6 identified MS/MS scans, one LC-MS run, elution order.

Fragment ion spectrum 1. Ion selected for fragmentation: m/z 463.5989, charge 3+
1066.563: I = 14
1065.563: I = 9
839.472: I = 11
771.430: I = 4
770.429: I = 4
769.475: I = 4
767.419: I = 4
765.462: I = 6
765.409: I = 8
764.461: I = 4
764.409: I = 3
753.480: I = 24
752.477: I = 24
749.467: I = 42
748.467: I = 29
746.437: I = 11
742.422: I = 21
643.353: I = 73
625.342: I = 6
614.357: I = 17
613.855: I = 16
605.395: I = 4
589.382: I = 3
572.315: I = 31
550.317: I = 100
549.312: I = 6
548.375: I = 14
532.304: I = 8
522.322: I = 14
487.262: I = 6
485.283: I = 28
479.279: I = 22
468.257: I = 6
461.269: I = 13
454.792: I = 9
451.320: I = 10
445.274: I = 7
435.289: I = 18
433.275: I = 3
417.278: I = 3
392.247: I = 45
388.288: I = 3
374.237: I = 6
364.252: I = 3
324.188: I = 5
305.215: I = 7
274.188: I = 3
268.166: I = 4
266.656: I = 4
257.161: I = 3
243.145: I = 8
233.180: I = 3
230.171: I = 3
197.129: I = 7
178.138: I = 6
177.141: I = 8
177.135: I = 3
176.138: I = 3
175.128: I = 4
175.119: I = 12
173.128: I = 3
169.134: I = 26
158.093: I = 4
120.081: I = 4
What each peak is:
m/z 175.119: y1 +R
m/z 274.188: y2 +V
m/z 485.283: y4 +PN
m/z 243.145: y4++
m/z 572.315: y5 +S
m/z 643.353: y6 +A
m/z 742.422: y7 +V
m/z 839.472: y8 +P
m/z 392.247: b1 +[TMTpro]-S
m/z 479.279: b2 +S
m/z 550.317: b3 +A
m/z 746.437: b5 +PV
m/z 158.093: y1-NH3
m/z 257.161: y2-NH3
m/z 468.257: y4-NH3
m/z 625.342: y6-H2O
m/z 461.269: b2-H2O
m/z 532.304: b3-H2O
m/z 364.252: a1
m/z 522.322: a3
m/z 169.134: int. PV-CO
m/z 197.129: int. PV
m/z 268.166: int. APV
m/z 305.215: tag ion
Best candidate: [TMTpro]-SSAPVASPNVR
Estimated confidence: almost certain
Bond coverage: 9 of 10
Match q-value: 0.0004

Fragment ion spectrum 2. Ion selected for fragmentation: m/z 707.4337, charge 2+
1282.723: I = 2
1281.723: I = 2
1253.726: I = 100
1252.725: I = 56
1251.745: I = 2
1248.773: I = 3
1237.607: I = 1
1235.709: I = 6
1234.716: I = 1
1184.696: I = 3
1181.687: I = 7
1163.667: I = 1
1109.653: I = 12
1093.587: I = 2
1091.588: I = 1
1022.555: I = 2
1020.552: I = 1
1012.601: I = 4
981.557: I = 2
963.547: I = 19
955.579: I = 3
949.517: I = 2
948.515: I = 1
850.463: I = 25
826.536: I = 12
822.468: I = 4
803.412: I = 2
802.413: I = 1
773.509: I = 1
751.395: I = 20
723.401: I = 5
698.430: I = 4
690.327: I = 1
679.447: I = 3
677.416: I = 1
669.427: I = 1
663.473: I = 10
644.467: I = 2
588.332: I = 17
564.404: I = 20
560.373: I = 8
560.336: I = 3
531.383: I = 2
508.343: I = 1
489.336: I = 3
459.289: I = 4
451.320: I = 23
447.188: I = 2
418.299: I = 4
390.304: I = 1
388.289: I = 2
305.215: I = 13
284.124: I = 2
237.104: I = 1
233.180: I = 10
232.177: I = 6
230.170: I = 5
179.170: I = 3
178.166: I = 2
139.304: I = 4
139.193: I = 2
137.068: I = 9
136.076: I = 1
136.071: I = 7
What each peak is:
m/z 451.320: y1 +K[TMTpro]
m/z 564.404: y2 +L
m/z 663.473: y3 +V
m/z 826.536: y4 +Y
m/z 955.579: y5 +E
m/z 1012.601: y6 +G
m/z 459.289: b2 +[TMTpro]-PG
m/z 588.332: b3 +E
m/z 751.395: b4 +Y
m/z 850.463: b5 +V
m/z 963.547: b6 +L
m/z 560.336: a3
m/z 723.401: a4
m/z 822.468: a5
m/z 698.430: precursor-H2O++
m/z 136.076: immonium Y
m/z 305.215: tag ion
Best candidate: [TMTpro]-PGEYVLK[TMTpro]
Estimated confidence: highly likely
Lower-ranked matches: [TMTpro]-PGEYVIK[TMTpro] (less likely)
Bond coverage: 6 of 6

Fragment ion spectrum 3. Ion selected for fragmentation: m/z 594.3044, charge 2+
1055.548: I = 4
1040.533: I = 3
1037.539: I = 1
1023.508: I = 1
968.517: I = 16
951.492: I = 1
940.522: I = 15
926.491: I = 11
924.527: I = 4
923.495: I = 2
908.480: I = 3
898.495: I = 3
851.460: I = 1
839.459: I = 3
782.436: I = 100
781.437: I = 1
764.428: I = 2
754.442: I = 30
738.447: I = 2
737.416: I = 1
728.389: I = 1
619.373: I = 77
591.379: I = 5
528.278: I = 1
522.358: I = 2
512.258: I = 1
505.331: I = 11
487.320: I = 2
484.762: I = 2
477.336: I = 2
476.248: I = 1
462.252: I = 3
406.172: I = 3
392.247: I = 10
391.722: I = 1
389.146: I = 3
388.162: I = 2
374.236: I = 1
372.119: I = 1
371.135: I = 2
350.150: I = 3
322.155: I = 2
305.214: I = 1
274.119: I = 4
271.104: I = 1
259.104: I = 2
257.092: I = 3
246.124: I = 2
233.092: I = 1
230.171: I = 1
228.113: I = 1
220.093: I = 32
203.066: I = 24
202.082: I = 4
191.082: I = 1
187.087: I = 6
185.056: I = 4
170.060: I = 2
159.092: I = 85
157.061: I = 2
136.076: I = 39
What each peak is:
m/z 220.093: y2 +SN
m/z 406.172: y3 +W
m/z 392.247: b1 +[TMTpro]-S
m/z 505.331: b2 +L
m/z 619.373: b3 +N
m/z 782.436: b4 +Y
m/z 968.517: b5 +W
m/z 1055.548: b6 +S
m/z 202.082: y2-H2O
m/z 203.066: y2-NH3
m/z 388.162: y3-H2O
m/z 389.146: y3-NH3
m/z 487.320: b2-H2O
m/z 764.428: b4-H2O
m/z 951.492: b5-NH3
m/z 1037.539: b6-H2O
m/z 477.336: a2
m/z 591.379: a3
m/z 754.442: a4
m/z 940.522: a5
m/z 246.124: int. WS-CO
m/z 274.119: int. WS
m/z 322.155: int. YW-CO
m/z 350.150: int. YW
m/z 136.076: immonium Y
m/z 159.092: immonium W
m/z 305.214: tag ion
Best candidate: [TMTpro]-SLNYWSN
Estimated confidence: almost certain
Bond coverage: 6 of 6
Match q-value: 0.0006

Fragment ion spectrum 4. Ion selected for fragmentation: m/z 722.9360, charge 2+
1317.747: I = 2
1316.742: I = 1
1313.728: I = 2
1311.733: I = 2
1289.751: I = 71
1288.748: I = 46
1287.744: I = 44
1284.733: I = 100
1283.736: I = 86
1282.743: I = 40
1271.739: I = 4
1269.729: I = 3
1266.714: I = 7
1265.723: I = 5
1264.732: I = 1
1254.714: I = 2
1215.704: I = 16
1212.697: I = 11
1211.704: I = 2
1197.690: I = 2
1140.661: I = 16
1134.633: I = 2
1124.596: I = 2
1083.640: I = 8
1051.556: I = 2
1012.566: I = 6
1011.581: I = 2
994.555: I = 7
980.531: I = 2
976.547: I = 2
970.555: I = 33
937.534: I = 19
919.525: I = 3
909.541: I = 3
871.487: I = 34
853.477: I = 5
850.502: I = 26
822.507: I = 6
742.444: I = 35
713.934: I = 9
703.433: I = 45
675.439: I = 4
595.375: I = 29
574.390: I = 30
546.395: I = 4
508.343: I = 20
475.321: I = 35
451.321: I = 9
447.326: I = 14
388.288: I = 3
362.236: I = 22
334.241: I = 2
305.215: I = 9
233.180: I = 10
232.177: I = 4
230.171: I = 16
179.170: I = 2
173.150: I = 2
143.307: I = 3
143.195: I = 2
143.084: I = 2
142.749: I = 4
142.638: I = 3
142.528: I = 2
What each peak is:
m/z 451.321: y1 +K[TMTpro]
m/z 508.343: y2 +G
m/z 595.375: y3 +S
m/z 742.444: y4 +F
m/z 871.487: y5 +E
m/z 970.555: y6 +V
m/z 1083.640: y7 +I
m/z 362.236: b1 +[TMTpro]-G
m/z 475.321: b2 +I
m/z 574.390: b3 +V
m/z 703.433: b4 +E
m/z 850.502: b5 +F
m/z 937.534: b6 +S
m/z 994.555: b7 +G
m/z 853.477: y5-H2O
m/z 919.525: b6-H2O
m/z 976.547: b7-H2O
m/z 334.241: a1
m/z 447.326: a2
m/z 546.395: a3
m/z 675.439: a4
m/z 822.507: a5
m/z 909.541: a6
m/z 713.934: precursor-H2O++
m/z 305.215: tag ion
Best candidate: [TMTpro]-GIVEFSGK[TMTpro]
Estimated confidence: almost certain
Bond coverage: 7 of 7
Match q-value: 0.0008

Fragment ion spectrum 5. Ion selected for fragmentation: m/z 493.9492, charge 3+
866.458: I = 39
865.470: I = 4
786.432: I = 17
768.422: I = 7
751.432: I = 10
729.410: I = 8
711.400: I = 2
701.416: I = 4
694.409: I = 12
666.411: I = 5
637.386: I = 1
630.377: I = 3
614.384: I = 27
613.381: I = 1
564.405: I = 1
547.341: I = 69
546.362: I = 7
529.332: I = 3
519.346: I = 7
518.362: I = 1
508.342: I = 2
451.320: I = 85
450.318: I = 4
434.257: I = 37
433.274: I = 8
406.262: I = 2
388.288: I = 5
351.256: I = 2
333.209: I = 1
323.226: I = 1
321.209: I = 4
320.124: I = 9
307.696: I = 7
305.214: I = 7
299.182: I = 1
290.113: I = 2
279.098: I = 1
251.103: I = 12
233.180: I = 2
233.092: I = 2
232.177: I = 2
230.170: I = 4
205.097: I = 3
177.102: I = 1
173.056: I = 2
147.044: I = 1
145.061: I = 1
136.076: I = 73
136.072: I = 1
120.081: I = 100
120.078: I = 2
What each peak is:
m/z 451.320: y1 +K[TMTpro]
m/z 614.384: y2 +Y
m/z 307.696: y2++
m/z 729.410: y3 +D
m/z 786.432: y4 +G
m/z 434.257: b1 +[TMTpro]-Q[Deamidated]
m/z 547.341: b2 +I
m/z 694.409: b3 +F
m/z 751.432: b4 +G
m/z 866.458: b5 +D
m/z 299.182: y2-NH3++
m/z 711.400: y3-H2O
m/z 768.422: y4-H2O
m/z 529.332: b2-H2O
m/z 406.262: a1
m/z 519.346: a2
m/z 666.411: a3
m/z 145.061: int. GD-CO
m/z 173.056: int. GD
m/z 177.102: int. FG-CO
m/z 205.097: int. FG
m/z 251.103: int. DY-CO
m/z 279.098: int. DY
m/z 320.124: int. FGD
m/z 120.081: immonium F
m/z 136.076: immonium Y
m/z 305.214: tag ion
Best candidate: [TMTpro]-Q[Deamidated]IFGDYK[TMTpro]
Estimated confidence: almost certain
Bond coverage: 6 of 6
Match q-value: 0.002

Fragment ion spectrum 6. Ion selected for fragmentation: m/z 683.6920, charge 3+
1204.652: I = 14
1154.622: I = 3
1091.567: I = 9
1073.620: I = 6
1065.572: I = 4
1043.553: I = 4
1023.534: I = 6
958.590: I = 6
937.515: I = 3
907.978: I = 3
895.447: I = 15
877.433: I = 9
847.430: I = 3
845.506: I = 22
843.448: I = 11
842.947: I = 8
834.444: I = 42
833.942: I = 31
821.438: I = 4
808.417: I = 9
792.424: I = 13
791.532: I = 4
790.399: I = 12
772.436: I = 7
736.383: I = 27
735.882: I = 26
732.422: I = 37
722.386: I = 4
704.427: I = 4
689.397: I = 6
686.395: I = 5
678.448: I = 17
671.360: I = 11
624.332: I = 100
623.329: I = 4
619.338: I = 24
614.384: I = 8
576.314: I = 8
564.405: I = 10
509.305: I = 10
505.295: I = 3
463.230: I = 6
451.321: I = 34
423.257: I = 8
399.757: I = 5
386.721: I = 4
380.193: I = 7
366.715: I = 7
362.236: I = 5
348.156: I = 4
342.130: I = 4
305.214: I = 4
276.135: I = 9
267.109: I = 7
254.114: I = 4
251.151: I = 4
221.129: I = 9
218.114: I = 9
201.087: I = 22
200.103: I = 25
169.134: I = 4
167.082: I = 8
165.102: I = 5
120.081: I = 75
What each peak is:
m/z 218.114: y2 +QA
m/z 1154.622: y10
m/z 362.236: b1 +[TMTpro]-G
m/z 509.305: b2 +F
m/z 624.332: b3 +D
m/z 808.417: b5 +PS
m/z 895.447: b6 +S
m/z 1091.567: b8 +PV
m/z 1204.652: b9 +L
m/z 671.360: b10++ +H
m/z 735.882: b11++ +E
m/z 792.424: b12++ +L
m/z 842.947: b13++ +T
m/z 200.103: y2-H2O
m/z 201.087: y2-NH3
m/z 348.156: y3-NH3
m/z 790.399: b5-H2O
m/z 877.433: b6-H2O
m/z 833.942: b13-H2O++
m/z 251.151: int. LH
m/z 267.109: int. HE
m/z 276.135: int. FQ
m/z 380.193: int. LHE
m/z 576.314: int. PVLHE
m/z 689.397: int. PVLHEL
m/z 120.081: immonium F
m/z 305.214: tag ion
m/z 736.383: b11++ isotope
m/z 834.444: b13-H2O++ isotope
m/z 843.448: b13++ isotope
Best candidate: [TMTpro]-GFDPSSPVLHELTFQA
Estimated confidence: almost certain
Bond coverage: 12 of 15
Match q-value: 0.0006

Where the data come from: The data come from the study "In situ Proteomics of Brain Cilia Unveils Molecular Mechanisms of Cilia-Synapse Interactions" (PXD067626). Material from Mus musculus was analysed. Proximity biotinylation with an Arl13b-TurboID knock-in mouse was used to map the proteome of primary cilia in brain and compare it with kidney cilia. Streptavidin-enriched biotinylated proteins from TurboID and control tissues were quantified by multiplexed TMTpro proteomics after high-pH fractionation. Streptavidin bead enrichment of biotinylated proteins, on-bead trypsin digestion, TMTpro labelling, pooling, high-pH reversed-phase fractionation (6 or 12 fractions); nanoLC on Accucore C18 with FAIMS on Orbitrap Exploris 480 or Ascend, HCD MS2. The sample: extract: streptavidin-enriched biotinylated proteins; fraction: fraction 7. The protease used was trypsin. Fragmentation: HCD.